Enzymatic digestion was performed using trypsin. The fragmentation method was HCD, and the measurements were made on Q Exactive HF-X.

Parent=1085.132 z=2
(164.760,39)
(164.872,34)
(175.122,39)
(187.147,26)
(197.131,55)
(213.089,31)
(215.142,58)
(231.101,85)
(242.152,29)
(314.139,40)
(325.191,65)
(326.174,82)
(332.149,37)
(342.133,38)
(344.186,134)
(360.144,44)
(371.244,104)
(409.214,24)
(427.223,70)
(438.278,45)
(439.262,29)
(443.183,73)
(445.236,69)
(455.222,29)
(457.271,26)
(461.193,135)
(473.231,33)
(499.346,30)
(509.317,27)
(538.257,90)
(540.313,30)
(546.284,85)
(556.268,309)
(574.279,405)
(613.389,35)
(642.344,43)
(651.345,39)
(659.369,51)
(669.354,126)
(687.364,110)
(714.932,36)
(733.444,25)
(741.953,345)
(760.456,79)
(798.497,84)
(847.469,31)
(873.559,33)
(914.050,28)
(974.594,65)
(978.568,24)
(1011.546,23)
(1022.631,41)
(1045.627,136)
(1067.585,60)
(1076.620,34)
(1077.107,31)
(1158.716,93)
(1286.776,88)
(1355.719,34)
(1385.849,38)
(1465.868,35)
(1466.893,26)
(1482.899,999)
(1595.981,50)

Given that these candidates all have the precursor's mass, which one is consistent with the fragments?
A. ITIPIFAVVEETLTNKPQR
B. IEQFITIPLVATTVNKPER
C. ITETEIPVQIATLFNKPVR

ITETEIPVQIATLFNKPVR, candidate C. b and y ions matched: 2 for A, 1 for B and 19 for C.

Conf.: 99%
Assigned peaks: 175.122 y1 | 371.244 y3 | 499.346 y4 | 613.389 y5 | 760.456 y6 | 974.594 y8 | 1045.627 y9 | 1158.716 y10 | 1286.776 y11 | 1385.849 y12 | 1482.899 y13 | 741.953 y13^2 | 1595.981 y14 | 798.497 y14^2 | 215.142 b2 | 344.186 b3 | 445.236 b4 | 574.279 b5 | 687.364 b6 | 1011.546 b9 | 1465.868 y13-17 | 733.444 y13-17^2 | 197.131 b2-18 | 326.174 b3-18 | 427.223 b4-18 | 556.268 b5-18 | 669.354 b6-18 | 187.147 a2 | 546.284 a5 | 659.369 a6 | 1076.620 precursor-17^2 | 213.089 internal TE-18 | 231.101 internal TE | 242.152 internal QI | 314.139 internal TET-18 | 325.191 internal PVQ | 332.149 internal TET | 342.133 internal ETE-18 | 360.144 internal ETE | 438.278 internal IPVQ | 439.262 internal EIPV | 461.193 internal TETE | 473.231 internal ETEI | 509.317 internal PVQIA